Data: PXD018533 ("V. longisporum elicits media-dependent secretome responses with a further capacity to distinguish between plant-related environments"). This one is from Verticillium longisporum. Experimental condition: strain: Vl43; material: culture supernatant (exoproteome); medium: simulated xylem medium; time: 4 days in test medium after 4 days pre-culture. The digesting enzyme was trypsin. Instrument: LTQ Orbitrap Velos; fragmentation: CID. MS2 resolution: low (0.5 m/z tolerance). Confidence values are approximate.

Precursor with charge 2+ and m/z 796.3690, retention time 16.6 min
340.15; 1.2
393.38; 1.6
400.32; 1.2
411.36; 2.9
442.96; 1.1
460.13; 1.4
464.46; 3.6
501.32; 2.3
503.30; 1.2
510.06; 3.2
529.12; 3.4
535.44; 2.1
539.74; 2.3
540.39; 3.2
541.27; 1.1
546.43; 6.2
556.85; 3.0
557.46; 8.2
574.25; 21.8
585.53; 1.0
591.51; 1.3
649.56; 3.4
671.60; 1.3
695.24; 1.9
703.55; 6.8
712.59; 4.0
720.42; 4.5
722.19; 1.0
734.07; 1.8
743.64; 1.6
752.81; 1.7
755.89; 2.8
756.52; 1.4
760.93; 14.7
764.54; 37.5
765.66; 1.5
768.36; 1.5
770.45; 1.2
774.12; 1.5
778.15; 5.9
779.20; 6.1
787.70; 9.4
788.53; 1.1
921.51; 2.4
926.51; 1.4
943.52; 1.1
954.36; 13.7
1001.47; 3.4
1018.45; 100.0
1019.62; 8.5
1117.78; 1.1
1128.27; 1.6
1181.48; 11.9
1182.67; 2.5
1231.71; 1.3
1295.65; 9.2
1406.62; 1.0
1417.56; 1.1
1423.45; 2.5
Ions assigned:
ion	m/z
b4	411.36
y4	464.46
y10(2+)	510.06
y5	535.44
a5	546.43
b5-17	557.46
b5	574.25
y6	649.56
y13(2+)	712.59
y7	720.42
y14(2+)	760.93
parent-18(2+)	787.70
y9	921.51
y10-17	1001.47
y10	1018.45
y10 iso1	1019.62
y11	1181.48
y12	1295.65
Assignment: APQNYPNSANAAM(+15.99)AR
Confidence in the match: 99%
Other contenders: nothing close
Modifications: oxidation on M13
Chemical formula: C65H102N22O23S
Monoisotopic mass: 1590.7209 Da
Explained intensity: 63%